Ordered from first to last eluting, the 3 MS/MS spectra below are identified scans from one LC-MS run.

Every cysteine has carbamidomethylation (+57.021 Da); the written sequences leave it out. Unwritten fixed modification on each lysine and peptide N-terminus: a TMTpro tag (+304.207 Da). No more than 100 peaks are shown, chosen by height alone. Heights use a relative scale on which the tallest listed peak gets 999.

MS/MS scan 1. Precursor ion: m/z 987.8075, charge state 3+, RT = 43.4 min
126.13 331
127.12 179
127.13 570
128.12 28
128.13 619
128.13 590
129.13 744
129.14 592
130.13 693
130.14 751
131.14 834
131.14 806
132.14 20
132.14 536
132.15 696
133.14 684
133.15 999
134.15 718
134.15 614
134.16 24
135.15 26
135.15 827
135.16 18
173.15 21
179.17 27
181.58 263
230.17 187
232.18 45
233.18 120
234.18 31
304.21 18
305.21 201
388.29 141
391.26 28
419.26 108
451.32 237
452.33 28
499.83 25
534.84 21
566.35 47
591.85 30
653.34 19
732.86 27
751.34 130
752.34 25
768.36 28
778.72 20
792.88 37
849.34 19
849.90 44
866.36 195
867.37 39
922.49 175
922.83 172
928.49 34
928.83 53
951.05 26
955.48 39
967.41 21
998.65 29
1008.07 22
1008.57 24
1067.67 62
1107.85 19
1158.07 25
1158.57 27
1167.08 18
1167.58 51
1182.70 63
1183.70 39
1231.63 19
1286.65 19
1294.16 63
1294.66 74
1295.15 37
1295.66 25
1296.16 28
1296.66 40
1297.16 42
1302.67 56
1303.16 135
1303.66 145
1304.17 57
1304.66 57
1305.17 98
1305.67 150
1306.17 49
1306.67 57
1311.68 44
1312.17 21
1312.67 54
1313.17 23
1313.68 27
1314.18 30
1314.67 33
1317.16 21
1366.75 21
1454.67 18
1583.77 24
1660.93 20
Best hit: NGCDDTKS[Phospho]DDS[Phospho]KDK, secure
Chemical formula: C91[13C]28H199N23[15N]8O48P2S
Calculated mass: 2960.3982 Da
Mass error: +0.8 ppm
Intensity explained: 81%
Cleavages seen: 7 of 13
Organism: Plasmodium falciparum
Neutral mass: 2960.401 Da
Peak labels: 451.32 is y1 +K, 566.35 is y2 +D, 998.65 is y3 +K, 499.83 is y3^2+, 419.26 is b1 +N, 751.34 is b4 +GCD, 866.36 is b5 +D, 967.41 is b6 +T, 1067.67 is y4-H3PO4, 1182.70 is y5-H3PO4, 591.85 is y5-H3PO4^2+, 732.86 is y7-H3PO4^2+, 849.34 is b5-NH3, 1583.77 is b9-H3PO4, 849.90 is b10-H3PO4^2+, 391.26 is a1, 305.21 is intact tag, 126.13 is reporter, 127.12 is reporter, 127.13 is reporter, 128.12 is reporter, 128.13 is reporter, 128.13 is reporter, 129.13 is reporter, 129.14 is reporter, 130.13 is reporter, 130.14 is reporter, 131.14 is reporter, 131.14 is reporter, 132.14 is reporter, 132.14 is reporter, 132.15 is reporter, 133.14 is reporter, 133.15 is reporter, 134.15 is reporter, 134.15 is reporter, 134.16 is reporter, 135.15 is reporter, 135.15 is reporter, 135.16 is reporter, 452.33 is y1 isotope, 752.34 is b4 isotope, 867.37 is b5 isotope, 1183.70 is y5-H3PO4 isotope

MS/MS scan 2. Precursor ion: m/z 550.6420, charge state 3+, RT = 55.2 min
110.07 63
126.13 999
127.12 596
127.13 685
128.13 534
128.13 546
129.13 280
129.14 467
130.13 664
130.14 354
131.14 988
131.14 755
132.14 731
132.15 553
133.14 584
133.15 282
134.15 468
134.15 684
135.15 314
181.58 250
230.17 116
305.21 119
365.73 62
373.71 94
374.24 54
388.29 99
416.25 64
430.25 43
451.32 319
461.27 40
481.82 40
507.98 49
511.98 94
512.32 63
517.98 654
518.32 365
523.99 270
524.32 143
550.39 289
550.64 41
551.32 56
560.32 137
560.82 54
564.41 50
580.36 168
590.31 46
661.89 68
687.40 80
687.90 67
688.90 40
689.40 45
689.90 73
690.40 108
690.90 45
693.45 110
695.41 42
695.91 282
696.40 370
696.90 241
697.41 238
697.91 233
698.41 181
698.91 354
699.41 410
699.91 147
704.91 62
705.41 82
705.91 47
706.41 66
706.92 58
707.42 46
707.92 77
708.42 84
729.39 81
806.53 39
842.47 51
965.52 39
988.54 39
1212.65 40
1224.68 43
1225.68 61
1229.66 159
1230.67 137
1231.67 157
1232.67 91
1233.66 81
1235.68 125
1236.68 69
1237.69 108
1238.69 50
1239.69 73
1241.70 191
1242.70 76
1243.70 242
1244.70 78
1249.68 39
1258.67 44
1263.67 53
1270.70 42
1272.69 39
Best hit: S[Phospho]SERLIEK, probable
Chemical formula: C56[13C]14H123N14[15N]4O24P
Calculated mass: 1648.9046 Da
Mass error: -0.3 ppm
Intensity explained: 62%
Cleavages seen: 5 of 7
Organism: Plasmodium falciparum
Neutral mass: 1648.904 Da
Peak labels: 451.32 is y1 +K, 580.36 is y2 +E, 693.45 is y3 +I, 806.53 is y4 +L, 481.82 is y5^2+ +R, 461.27 is b2-H3PO4, 590.31 is b3-H3PO4, 373.71 is b4-H3PO4^2+, 430.25 is b5-H3PO4^2+, 517.98 is precursor-H3PO4^3+, 550.64 is precursor^3+, 305.21 is intact tag, 126.13 is reporter, 127.12 is reporter, 127.13 is reporter, 128.13 is reporter, 128.13 is reporter, 129.13 is reporter, 129.14 is reporter, 130.13 is reporter, 130.14 is reporter, 131.14 is reporter, 131.14 is reporter, 132.14 is reporter, 132.15 is reporter, 133.14 is reporter, 133.15 is reporter, 134.15 is reporter, 134.15 is reporter, 135.15 is reporter, 518.32 is precursor-H3PO4^3+ isotope

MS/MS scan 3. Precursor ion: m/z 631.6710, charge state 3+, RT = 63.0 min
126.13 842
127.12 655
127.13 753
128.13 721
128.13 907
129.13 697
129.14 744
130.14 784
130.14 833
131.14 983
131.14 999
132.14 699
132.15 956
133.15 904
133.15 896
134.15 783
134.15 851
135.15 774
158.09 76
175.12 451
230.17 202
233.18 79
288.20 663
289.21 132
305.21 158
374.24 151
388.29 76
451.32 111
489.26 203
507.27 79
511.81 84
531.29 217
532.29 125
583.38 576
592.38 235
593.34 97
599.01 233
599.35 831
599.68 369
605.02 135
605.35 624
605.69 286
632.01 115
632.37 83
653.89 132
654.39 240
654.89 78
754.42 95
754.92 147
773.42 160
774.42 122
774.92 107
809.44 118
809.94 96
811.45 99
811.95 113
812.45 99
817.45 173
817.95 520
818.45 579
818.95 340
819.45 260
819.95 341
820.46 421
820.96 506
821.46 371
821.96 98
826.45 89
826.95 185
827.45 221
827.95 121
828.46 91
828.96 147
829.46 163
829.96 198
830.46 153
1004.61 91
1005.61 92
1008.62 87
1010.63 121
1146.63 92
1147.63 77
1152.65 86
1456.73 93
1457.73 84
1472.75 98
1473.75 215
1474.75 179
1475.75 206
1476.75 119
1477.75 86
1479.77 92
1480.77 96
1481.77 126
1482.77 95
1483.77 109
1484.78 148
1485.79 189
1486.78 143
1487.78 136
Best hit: S[Phospho]DTKLENEIR, probable / SDT[Phospho]KLENEIR, outside chance
The fragments leave the site open.
Chemical formula: C65[13C]14H136N17[15N]4O29P
Calculated mass: 1891.9902 Da
Mass error: +0.5 ppm
Intensity explained: 58%
Cleavages seen: 5 of 9
Organism: Plasmodium falciparum
Neutral mass: 1891.991 Da
Peak labels (top candidate): 175.12 is y1 +R, 288.20 is y2 +I, 531.29 is y4 +NE, 773.42 is y6 +LE, 653.89 is y8^2+ +TK, 158.09 is y1-NH3, 489.26 is b2-H3PO4, 511.81 is b4-H3PO4^2+, 754.42 is b8-H3PO4^2+, 599.01 is precursor-H3PO4^3+, 305.21 is intact tag, 126.13 is reporter, 127.12 is reporter, 127.13 is reporter, 128.13 is reporter, 128.13 is reporter, 129.13 is reporter, 129.14 is reporter, 130.14 is reporter, 130.14 is reporter, 131.14 is reporter, 131.14 is reporter, 132.14 is reporter, 132.15 is reporter, 133.15 is reporter, 133.15 is reporter, 134.15 is reporter, 134.15 is reporter, 135.15 is reporter, 289.21 is y2 isotope, 532.29 is y4 isotope, 754.92 is b8-H3PO4^2+ isotope, 774.42 is y6 isotope

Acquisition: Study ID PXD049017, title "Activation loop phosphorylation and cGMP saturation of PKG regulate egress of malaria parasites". This sample is of Plasmodium falciparum 3D7 origin. Recorded for this sample: strain: 3D7; material: schizonts; treatment: compound 2 for 2 h then washout for 15 min; extract: phosphopeptides (SMOAC TiO2 and Fe-NTA), high pH reversed-phase fraction; tmt mix: PKG-GFP control, pkg T695A and pkg T695E lines (rapamycin treated), 3 biological x 2 technical replicates; fraction: 4. Cleaved with trypsin. Instrument and fragmentation method: Orbitrap Eclipse, HCD.